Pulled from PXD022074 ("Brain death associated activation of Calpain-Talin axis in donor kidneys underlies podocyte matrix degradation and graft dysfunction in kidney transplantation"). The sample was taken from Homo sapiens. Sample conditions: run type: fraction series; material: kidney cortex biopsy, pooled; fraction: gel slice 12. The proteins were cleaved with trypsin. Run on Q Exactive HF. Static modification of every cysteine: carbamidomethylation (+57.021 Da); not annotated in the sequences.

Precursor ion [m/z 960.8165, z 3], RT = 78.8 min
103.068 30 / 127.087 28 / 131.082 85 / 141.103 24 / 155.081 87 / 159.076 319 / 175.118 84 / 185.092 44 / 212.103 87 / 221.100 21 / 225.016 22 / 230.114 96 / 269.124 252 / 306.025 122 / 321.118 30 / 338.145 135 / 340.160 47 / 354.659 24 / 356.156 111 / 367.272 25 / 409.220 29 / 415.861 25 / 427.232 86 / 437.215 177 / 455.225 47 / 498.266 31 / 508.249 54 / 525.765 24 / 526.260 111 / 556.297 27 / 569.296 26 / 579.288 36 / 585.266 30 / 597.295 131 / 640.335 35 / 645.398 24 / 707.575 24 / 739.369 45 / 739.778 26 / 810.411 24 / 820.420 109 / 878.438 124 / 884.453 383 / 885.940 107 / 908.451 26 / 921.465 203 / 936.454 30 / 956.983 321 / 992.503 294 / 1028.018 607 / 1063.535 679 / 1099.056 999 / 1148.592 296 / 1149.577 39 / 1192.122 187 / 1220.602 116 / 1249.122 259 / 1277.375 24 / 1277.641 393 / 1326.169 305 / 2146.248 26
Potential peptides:
* SAAPGGGSVAAAAAAMGAALGSMVGLMTYGRR - confident, 99%
Modifications: none
Calculated monoisotopic mass: 2879.4204 Da
Precursor error: +2.5 ppm
Intensity explained: 79%
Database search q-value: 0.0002
Protein: Formimidoyltransferase-cyclodeaminase (FTCD, O95954)
Location: 351-382
Organism: Homo sapiens
Peaks accounted for: PG-CO internal 127.087; a2 131.082; PG internal 155.081; b2 159.076; y1 175.118; b3-H2O 212.103; b3 230.114; PGGG internal 269.124; PGGGS internal 356.156; PGGGSV internal 455.225; b8 585.266; y16^2 820.420; y29^3 884.453; y17^2 885.940; y18^2 921.465; y19^2 956.983; y20^2 992.503; y21^2 1028.018; y22^2 1063.535; y23^2 1099.056; y24^2 1148.592; y25^2 1192.122; y26^2 1220.602; y27^2 1249.122; y28^2 1277.641; y29^2 1326.169